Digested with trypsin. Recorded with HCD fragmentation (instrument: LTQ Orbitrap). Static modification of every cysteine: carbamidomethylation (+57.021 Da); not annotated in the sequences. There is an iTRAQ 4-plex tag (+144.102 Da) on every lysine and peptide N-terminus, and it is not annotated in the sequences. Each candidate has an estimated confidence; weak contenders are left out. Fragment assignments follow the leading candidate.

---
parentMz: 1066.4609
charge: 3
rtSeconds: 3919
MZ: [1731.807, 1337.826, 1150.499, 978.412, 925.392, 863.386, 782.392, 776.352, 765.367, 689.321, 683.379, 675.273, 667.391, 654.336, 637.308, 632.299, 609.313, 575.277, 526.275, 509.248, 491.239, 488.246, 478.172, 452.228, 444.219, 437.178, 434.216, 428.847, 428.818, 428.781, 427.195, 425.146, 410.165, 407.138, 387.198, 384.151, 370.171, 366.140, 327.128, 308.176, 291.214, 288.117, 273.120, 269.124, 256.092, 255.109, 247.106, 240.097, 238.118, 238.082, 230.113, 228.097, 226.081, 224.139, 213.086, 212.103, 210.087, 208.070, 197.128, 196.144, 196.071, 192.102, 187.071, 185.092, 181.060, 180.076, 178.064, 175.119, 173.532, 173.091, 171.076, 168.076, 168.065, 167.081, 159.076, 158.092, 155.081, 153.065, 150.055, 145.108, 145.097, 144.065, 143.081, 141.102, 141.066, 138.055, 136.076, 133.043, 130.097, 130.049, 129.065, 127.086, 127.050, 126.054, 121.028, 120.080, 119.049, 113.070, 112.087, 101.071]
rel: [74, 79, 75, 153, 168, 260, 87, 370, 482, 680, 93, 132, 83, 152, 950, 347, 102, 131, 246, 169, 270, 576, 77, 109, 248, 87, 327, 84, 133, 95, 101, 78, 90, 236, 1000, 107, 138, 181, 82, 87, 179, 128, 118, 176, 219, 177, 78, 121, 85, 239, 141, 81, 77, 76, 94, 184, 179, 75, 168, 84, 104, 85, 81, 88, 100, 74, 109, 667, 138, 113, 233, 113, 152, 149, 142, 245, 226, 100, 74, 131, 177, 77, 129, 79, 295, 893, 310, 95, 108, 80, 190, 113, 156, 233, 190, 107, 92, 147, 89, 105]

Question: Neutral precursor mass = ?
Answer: The expression (m/z − 1.00728) × 3 evaluates to 3196.361 Da.

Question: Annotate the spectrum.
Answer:
- 175.12: y1 +R
- 387.20: y3 +PD
- 488.25: y4 +T
- 575.28: y5 +S
- 632.30: y6 +G
- 689.32: y7 +G
- 776.35: y8 +S
- 863.39: y9 +S
- 978.41: y10 +D
- 1150.50: y12 +TA
- 308.18: b1 +Y
- 452.23: b3 +GS
- 509.25: b4 +G
- 637.31: b5 +Q
- 765.37: b6 +Q
- 925.39: b7 +C
- 158.09: y1-17
- 273.12: y2-17
- 370.17: y3-17
- 434.22: b3-18
- 491.24: b4-18
- 609.31: a5
- 141.07: int GT-18
- 145.10: int TA-28
- 155.08: int TA-18
- 159.08: int GT
- 173.09: int TA
- 185.09: int PD-28
- 187.07: int AD
- 212.10: int TQ-18
- 213.09: int PD
- 230.11: int TQ
- 288.12: int TAD
- 407.14: int CYT-18
- 425.15: int CYT
- 101.07: Q immonium
- 112.09: R-17 immonium
- 133.04: C(cam) immonium
- 136.08: Y immonium
- 145.11: whole tag

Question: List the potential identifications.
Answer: YGSGQQCCYTADGTQLLTADSSGGSTPDR (0.99)

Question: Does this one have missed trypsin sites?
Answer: There are none.

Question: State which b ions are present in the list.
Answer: b1, b3, b4, b5, b6 and b7.